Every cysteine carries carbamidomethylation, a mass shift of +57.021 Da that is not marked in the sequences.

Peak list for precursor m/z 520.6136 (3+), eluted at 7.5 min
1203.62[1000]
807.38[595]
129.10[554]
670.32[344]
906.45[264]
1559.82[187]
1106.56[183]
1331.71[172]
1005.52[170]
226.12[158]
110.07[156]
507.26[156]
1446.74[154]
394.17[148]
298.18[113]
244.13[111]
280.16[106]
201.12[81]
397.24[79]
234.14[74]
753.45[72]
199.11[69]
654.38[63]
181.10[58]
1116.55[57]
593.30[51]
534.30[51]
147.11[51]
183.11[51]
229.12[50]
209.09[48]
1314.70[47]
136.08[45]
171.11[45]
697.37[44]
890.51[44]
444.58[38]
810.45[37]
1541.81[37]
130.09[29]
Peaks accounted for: 147.11 = y1 +K, 234.14 = y2 +S, 394.17 = y3 +C, 507.26 = y4 +L, 670.32 = y5 +Y, 807.38 = y6 +H, 906.45 = y7 +V, 1005.52 = y8 +V, 1106.56 = y9 +T, 1203.62 = y10 +P, 1331.71 = y11 +K, 444.58 = y11³⁺, 1446.74 = y12 +D, 229.12 = b2 +LD, 654.38 = b6, 753.45 = b7 +V, 890.51 = b8 +H, 129.10 = y1-H2O, 130.09 = y1-NH3, 593.30 = y10-H2O²⁺, 1314.70 = y11-NH3, 201.12 = a2, 1559.82 = precursor, 171.11 = int(PT-CO), 181.10 = int(PT-H2O), 199.11 = int(PT), 244.13 = int(DK), 280.16 = int(PTV-H2O), 298.18 = int(PTV), 397.24 = int(PTVV), 534.30 = int(PTVVH), 697.37 = int(PTVVHY), 110.07 = imm. H, 136.08 = imm. Y
Sequence: LDKPTVVHYLCSK
Estimated confidence: 0.99
PTMs: only the fixed ones
Chemical formula: C70H114N18O20S
Mass error: +0.8 ppm
Intensity explained: 93%
Measured neutral mass: 1558.819 Da
Order not fixed by the main ion series: none

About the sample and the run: The study provides deep-scale proteomes of cell lines used in SARS-CoV-2 research (Calu-3, Caco-2, ACE2-transfected A549 and Vero E6) and follows proteome changes in Vero E6 cells on viral infection. It also builds spectral libraries for DIA and PRM assays of SARS-CoV-2 proteins. Proteins were proteolysed with trypsin. Mass spectrometer used: Orbitrap Fusion Lumos.